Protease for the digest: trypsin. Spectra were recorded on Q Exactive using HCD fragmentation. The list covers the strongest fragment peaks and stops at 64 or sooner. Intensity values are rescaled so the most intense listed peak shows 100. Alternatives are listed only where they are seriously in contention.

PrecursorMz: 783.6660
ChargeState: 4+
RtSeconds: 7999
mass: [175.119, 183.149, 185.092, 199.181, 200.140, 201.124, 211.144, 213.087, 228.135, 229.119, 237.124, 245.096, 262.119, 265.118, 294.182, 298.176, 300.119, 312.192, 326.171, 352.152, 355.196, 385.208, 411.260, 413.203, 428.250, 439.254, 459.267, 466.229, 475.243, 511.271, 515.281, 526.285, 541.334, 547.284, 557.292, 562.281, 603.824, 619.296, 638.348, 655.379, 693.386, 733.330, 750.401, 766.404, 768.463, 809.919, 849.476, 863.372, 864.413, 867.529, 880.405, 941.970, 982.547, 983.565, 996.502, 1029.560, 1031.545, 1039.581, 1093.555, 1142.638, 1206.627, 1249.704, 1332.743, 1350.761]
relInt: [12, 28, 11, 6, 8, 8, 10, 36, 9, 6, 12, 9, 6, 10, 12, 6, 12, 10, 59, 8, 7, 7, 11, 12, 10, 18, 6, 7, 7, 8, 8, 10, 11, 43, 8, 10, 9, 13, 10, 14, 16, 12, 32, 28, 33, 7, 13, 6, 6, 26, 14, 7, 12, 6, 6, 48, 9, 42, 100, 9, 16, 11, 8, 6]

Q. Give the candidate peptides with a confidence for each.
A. KADIINIVN[+0.9840]GPITYSPDILPM[+15.9949]VGPHQGVR (confidence 0.98)

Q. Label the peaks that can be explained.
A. 175.119 y1, 183.149 internal PI-CO, 185.092 internal SP, 200.140 b2, 201.124 internal DI-CO, 211.144 internal PI, 213.087 internal PD, 228.135 internal IN, 229.119 internal DI, 237.124 internal TY-CO, 245.096 internal PM[+15.9949], 265.118 internal TY, 294.182 internal PIT-H2O, 300.119 internal SPD, 312.192 internal PIT, 326.171 internal PDI, 352.152 internal TYS, 385.208 internal IVN[+0.9840]G, 413.203 internal SPDI, 428.250 b4, 439.254 internal PDIL, 459.267 y4, 511.271 y14 3+, 515.281 y10-CH4SO 2+, 541.334 b5, 547.284 y10 2+, 603.824 y11 2+, 638.348 b6-NH3, 655.379 b6, 693.386 y6, 750.401 y7, 766.404 y14 2+, 768.463 b7, 809.919 y15 2+, 849.476 y8, 867.529 b8, 941.970 y17 2+, 982.547 b9, 996.502 y9, 1029.560 y10-CH4SO, 1039.581 b10, 1093.555 y10, 1142.638 y11-CH4SO, 1206.627 y11, 1249.704 b12, 1332.743 b13-H2O, 1350.761 b13

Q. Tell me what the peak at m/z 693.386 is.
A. Identity of m/z 693.386: y6 - the last 6 residues (PHQGVR), charge 1+.

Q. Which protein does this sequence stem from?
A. Dimethylglycine dehydrogenase, mitochondrial (Dmgdh, Q63342), residues 354 to 382.